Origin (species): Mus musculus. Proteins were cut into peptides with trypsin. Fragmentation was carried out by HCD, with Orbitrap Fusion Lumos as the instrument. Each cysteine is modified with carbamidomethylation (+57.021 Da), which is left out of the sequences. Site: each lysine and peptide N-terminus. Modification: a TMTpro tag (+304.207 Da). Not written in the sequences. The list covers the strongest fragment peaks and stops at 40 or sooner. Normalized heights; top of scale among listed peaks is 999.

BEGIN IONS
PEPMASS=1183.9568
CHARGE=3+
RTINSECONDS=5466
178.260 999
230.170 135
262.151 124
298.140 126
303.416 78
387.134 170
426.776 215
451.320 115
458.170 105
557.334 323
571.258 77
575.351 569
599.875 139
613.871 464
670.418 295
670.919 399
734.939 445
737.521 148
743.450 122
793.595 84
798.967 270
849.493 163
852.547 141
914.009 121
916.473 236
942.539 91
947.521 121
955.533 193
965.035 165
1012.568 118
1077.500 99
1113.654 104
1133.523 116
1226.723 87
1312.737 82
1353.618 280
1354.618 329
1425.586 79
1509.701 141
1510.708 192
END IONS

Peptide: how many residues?
Peptide length = 26 residues.

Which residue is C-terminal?
Arginine, R.

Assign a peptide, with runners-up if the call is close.
KDFNLLEQTETLGVGYGCPEDSLISR 0.99

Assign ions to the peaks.
262.15	y2
575.35	y5
916.47	y8
1133.52	y10
1353.62	y12
1509.70	y14
737.52	b1
852.55	b2
426.78	b2²⁺
1113.65	b4
557.33	b4²⁺
1226.72	b5
613.87	b5²⁺
670.42	b6²⁺
734.94	b7²⁺
798.97	b8²⁺
849.49	b9²⁺
914.01	b10²⁺
955.53	b11-H2O²⁺
1012.57	b12-NH3²⁺
387.13	CPE internal
670.92	b6²⁺ iso1
1354.62	y12 iso1
1510.71	y14 iso1